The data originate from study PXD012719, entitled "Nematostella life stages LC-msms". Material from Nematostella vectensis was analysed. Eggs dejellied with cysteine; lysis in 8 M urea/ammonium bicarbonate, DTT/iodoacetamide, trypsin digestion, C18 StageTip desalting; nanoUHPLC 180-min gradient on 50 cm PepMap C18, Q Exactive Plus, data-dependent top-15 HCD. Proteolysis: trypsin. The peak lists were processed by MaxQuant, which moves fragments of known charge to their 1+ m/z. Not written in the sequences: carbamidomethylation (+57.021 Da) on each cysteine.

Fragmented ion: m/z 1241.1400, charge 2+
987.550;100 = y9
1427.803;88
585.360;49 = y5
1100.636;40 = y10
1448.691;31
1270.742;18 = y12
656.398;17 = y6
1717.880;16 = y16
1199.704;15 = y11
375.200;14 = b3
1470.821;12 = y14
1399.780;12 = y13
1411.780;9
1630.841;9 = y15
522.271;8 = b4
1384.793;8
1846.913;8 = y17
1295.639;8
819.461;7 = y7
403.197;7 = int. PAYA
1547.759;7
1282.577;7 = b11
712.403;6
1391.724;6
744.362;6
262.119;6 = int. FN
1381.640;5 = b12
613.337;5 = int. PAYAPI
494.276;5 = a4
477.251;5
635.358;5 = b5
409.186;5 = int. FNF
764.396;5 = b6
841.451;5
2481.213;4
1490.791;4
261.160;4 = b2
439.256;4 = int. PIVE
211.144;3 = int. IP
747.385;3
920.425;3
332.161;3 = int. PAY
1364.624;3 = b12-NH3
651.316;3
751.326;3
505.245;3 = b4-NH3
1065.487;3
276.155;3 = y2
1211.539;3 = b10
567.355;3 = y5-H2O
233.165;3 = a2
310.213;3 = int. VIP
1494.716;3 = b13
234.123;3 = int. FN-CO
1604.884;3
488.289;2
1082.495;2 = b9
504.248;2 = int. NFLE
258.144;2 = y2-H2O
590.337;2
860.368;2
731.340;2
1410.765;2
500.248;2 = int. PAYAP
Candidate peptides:
1. LFNFLESCAEAVIPAYAPIVEK, probability 99%
Modified residues: only the fixed ones
Formula: C116H177N25O33S
Calculated monoisotopic mass: 2480.2661 Da
Precursor mass error: -0.3 ppm
Source protein: coproporphyrinogen oxidase (NEMVEDRAFT_v1g229388, A7S4S5)
Measured neutral mass: 2480.265 Da